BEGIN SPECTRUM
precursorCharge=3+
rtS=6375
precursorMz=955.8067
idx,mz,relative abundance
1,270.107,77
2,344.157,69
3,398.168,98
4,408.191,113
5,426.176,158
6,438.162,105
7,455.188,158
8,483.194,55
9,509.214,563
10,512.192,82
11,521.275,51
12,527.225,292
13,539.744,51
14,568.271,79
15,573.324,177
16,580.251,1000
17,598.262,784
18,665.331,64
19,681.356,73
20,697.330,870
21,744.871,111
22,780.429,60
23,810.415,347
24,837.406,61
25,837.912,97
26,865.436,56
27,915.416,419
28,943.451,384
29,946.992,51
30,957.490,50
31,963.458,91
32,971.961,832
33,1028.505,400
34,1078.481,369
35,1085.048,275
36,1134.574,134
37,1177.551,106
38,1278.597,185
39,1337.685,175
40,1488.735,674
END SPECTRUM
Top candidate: (pyro)-QWQTAVIIGPDGQPLTVYPC(cam)HIC(cam)TK (secure)
Precursor mass error: -0.2 ppm; Share of listed intensity explained: 86%; Bonds covered: 15 of 24; Protein match: Zinc finger protein 711 (ZNF711, Q9Y462); Position in protein: 366-390; Taxon: Homo sapiens; Precursor neutral mass: 2864.398 Da; Order not fixed by the main ion series: Q1-Q3, P10-D11, G12-Q13, P14-L15, P19-H21, C23-K25
Interpreted peaks: 270.107 = internal GPD, 398.168 = internal PDGQ, 408.191 = y3, 426.176 = b3, 509.214 = b4-18, 521.275 = y4, 527.225 = b4, 539.744 = y8^2, 580.251 = b5-18, 598.262 = b5, 697.330 = b6, 744.871 = y12^2, 810.415 = b7, 837.406 = y14^2, 837.912 = y14^2 isotope, 915.416 = y7, 943.451 = y16^2, 971.961 = y17^2, 1028.505 = y18^2, 1078.481 = y8, 1085.048 = y19^2, 1134.574 = y20^2, 1177.551 = y9, 1278.597 = y10, 1488.735 = y12

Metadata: The specimen is from Homo sapiens. Sample details: strain: U2OS; treatment: untreated; time: 0 h; extract: His10-SUMO-2 conjugate purification (denaturing). Digestion: trypsin. Fragmentation by HCD.